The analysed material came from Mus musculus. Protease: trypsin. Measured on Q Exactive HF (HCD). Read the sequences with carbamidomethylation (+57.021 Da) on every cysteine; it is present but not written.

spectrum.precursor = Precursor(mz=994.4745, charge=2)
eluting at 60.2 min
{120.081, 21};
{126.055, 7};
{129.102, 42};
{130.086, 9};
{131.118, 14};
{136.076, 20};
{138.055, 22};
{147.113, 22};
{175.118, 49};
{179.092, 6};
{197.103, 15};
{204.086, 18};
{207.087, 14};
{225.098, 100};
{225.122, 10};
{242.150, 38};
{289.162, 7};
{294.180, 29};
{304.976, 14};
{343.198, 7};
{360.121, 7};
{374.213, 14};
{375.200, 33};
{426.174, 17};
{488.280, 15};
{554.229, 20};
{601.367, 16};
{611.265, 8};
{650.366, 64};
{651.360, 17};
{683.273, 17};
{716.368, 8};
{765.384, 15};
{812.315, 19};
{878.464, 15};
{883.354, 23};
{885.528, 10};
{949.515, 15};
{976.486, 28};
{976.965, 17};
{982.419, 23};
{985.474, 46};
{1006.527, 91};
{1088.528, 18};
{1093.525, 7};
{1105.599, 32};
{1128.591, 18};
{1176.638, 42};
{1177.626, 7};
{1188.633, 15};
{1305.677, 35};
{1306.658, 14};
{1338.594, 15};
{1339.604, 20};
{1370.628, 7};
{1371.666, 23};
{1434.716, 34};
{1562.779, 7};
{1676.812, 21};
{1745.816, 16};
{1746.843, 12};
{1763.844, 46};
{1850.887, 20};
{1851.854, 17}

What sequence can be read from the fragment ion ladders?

Neutral precursor mass: 1986.934 Da, from m/z 994.4745 at charge 2+.

y series read C-terminus first; origin at water plus a proton (19.018):
y1 175.118: +156.100 = R
y2 289.162: +114.044 = N
y(n) 650.366: +361.204 = a stretch that the mass alone does not identify
y(n) 765.384: +115.018 = D
y(n) 878.464: +113.080 = L/I
y(n) 949.515: +71.051 = A
y(n) 1006.527: +57.012 = G
y(n) 1105.599: +99.072 = V
y(n) 1176.638: +71.039 = A
y(n) 1305.677: +129.039 = E
y(n) 1434.716: +129.039 = E
y(n) 1562.779: +128.063 = Q
y(n) 1676.812: +114.033 = N
y(n) 1763.844: +87.032 = S
y(n) 1850.887: +87.043 = S
Whole peptide (MH+) minus the last y ion: 137.05 = H

b ions, from the N-terminus, starting at a proton (1.007):
b2 225.098: +224.091 = possibly H + S (order not shown)
b4 426.174: +201.076 = possibly N + S (order not shown)
b5 554.229: +128.055 = Q
b6 683.273: +129.044 = E
b7 812.315: +129.042 = E
b8 883.354: +71.039 = A
b9 982.419: +99.065 = V
b(n) 1338.594: +356.175 = a stretch that the mass alone does not identify

So far the sequence reads HSSNQEEAVGALD{361.204}NR, with masses in place of the unread parts. Each L may be isoleucine.

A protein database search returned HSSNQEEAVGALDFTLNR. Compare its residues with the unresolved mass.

FTL weighs 361.200, for the gap of 361.204.
Total: 1986.940 Da calculated, 1986.934 Da from the precursor.

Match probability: 99%
Marked peaks: 225.098 b2, 1006.527 y9, 650.366 y5, 175.118 y1, 1763.844 y16, 985.474 precursor-18(2+), 1176.638 y11, 1305.677 y12, 1434.716 y13, 1105.599 y10, 883.354 b8, 982.419 b9, 120.081 F immonium, 1676.812 y15, 1850.887 y17, 554.229 b5, 1339.604 b13 isotope, 812.315 b7, 426.174 b4, 683.273 b6, 949.515 y8, 765.384 y6, 197.103 a2, 878.464 y7, 1338.594 b13, 207.087 b2-18, 1746.843 y16-17, 1562.779 y14, 289.162 y2
Probably mixed in: IQTCLNENEGNILIAER (2+), giving 242.150 b2, 343.198 b3, 375.200 y3, 488.280 y4, 601.367 y5